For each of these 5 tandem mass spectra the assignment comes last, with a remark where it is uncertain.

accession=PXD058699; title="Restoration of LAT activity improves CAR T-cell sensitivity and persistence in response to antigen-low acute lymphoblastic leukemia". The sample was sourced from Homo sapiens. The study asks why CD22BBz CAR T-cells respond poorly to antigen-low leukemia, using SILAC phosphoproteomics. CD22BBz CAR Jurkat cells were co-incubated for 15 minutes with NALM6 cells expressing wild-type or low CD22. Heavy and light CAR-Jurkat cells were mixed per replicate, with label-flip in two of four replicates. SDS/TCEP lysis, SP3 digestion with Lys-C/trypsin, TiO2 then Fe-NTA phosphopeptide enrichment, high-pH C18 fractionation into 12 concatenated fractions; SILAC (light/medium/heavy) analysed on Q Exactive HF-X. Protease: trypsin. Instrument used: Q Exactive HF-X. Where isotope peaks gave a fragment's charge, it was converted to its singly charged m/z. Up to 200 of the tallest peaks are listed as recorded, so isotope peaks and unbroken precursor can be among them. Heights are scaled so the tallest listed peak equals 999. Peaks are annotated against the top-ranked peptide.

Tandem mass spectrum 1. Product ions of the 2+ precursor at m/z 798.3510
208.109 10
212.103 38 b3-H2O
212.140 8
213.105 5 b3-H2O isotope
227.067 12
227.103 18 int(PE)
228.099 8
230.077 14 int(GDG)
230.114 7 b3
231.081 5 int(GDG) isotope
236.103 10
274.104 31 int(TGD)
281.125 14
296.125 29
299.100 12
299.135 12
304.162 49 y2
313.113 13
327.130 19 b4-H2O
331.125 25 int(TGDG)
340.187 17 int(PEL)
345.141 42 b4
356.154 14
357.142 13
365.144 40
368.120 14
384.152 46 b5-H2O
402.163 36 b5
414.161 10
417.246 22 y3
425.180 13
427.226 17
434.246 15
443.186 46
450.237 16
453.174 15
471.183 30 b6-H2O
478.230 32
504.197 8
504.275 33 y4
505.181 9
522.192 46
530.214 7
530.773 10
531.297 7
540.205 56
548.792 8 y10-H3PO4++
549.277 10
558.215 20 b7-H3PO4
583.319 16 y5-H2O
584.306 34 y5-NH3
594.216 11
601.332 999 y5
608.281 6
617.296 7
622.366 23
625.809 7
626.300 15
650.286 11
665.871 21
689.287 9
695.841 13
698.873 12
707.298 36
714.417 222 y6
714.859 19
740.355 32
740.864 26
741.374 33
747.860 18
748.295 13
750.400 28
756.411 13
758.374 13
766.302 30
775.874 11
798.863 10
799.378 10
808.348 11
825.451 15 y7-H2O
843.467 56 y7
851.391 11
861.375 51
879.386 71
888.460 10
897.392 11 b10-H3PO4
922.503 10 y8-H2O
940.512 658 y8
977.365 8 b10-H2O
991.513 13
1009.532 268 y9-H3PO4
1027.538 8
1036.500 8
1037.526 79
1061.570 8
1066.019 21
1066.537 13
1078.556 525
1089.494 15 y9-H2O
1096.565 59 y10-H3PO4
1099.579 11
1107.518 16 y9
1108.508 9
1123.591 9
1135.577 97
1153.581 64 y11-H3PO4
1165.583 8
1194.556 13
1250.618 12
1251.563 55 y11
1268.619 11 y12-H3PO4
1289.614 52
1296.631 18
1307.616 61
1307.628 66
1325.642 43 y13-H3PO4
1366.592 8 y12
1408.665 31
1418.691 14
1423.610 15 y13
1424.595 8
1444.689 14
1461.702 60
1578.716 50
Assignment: ATGDGSS(ph)PELPSLER [99%]

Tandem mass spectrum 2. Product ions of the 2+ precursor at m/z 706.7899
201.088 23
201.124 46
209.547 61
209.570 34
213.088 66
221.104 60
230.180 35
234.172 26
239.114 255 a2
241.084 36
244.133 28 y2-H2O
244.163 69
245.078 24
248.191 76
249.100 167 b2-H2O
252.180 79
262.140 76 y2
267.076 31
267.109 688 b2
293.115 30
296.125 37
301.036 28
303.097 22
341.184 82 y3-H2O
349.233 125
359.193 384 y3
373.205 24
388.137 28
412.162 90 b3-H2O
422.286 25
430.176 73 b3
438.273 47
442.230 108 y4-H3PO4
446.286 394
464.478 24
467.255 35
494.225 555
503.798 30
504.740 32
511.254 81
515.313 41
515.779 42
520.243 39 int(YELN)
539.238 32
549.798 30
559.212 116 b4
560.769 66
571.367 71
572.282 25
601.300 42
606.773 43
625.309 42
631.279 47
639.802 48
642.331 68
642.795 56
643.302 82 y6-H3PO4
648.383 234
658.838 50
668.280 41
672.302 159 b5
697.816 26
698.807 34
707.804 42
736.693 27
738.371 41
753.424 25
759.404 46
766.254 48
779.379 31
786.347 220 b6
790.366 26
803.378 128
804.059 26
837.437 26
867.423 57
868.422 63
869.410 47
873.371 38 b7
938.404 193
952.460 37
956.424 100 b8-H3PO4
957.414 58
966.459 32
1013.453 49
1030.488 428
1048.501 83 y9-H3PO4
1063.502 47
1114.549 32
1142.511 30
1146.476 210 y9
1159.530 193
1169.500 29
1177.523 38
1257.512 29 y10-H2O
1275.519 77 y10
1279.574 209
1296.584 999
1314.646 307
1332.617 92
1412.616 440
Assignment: HEYELNST(ph)PDK [98%]

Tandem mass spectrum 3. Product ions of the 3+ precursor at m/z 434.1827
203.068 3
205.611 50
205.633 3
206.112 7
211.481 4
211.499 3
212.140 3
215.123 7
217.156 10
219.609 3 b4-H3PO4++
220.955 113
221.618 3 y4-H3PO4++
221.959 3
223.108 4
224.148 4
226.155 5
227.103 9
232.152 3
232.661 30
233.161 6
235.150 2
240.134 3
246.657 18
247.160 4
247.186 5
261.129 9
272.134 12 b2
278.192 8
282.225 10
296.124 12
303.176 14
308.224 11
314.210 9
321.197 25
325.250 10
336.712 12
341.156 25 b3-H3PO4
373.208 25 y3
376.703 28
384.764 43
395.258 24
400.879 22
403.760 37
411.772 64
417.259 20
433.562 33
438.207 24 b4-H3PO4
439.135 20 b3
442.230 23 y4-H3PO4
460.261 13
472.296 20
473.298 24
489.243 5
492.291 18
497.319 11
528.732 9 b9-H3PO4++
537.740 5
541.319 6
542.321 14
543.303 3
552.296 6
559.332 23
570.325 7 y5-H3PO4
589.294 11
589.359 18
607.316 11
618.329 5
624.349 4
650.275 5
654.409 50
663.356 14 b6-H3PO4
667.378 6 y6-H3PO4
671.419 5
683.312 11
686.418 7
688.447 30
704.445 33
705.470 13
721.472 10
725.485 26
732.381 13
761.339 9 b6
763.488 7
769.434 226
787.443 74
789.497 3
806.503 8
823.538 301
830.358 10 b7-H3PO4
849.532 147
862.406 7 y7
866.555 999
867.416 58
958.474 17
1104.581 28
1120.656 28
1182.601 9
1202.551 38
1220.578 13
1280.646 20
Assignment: DRS(ph)PPKS(ph)PEK [90%]

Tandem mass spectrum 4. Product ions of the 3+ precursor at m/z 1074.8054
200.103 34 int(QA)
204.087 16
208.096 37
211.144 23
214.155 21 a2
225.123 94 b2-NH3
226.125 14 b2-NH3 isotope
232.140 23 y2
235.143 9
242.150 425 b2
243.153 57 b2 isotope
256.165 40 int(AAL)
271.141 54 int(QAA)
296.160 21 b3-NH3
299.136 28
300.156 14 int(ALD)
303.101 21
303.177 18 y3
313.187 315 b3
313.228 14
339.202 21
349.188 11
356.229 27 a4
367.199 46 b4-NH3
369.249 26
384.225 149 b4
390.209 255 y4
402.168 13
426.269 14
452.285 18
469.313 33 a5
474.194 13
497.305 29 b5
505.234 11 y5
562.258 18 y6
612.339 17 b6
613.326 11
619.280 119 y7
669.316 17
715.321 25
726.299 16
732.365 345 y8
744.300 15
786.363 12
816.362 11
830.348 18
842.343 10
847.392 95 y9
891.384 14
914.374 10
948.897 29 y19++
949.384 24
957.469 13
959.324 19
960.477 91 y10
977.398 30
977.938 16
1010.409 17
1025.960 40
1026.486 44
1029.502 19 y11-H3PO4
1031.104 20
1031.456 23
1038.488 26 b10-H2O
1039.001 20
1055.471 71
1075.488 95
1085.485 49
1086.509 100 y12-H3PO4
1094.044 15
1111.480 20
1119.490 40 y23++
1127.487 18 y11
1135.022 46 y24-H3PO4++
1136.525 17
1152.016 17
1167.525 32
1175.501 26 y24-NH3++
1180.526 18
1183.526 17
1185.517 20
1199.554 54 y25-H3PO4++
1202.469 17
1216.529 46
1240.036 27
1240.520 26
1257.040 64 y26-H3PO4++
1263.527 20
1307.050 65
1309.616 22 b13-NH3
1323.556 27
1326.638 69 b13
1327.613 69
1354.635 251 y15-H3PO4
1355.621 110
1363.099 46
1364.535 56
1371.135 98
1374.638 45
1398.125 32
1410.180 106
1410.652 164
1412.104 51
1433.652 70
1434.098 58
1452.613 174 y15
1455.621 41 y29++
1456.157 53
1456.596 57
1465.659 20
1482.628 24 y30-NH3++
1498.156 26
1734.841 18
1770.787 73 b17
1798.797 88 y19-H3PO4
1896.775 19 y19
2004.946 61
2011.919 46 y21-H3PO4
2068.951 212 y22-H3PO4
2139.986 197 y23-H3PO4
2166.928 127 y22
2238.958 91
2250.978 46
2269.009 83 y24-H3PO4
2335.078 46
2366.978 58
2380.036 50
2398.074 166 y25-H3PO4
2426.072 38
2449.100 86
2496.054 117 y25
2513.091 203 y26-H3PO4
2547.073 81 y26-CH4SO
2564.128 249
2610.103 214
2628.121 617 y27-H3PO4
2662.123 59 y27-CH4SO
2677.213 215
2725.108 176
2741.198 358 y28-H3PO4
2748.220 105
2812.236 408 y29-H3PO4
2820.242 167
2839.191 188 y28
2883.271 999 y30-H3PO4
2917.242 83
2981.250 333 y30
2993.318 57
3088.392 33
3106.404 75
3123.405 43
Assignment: LQAALDDEEAGGRPAM(ox)EPGNGS(ph)LDLGGDSAGR [99%]

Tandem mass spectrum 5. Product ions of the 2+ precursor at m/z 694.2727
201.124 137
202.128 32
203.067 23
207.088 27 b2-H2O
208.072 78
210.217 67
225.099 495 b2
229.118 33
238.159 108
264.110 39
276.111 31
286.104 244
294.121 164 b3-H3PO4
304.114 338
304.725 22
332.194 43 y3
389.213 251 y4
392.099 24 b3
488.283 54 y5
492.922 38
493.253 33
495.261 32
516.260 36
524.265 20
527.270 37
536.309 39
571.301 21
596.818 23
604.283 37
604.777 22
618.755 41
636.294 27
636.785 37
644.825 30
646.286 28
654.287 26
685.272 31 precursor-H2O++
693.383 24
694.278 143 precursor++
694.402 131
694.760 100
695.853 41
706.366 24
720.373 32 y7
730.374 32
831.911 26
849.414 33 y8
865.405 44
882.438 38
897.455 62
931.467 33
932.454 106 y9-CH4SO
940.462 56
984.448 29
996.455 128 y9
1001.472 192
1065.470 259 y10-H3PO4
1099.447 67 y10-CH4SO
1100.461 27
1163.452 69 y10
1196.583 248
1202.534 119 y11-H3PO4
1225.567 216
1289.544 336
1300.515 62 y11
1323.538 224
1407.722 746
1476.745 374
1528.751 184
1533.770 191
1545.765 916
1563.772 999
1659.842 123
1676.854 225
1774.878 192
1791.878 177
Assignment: SHS(ph)M(ox)ETMVGGQK [60%] / SHS(ph)METM(ox)VGGQK [40%]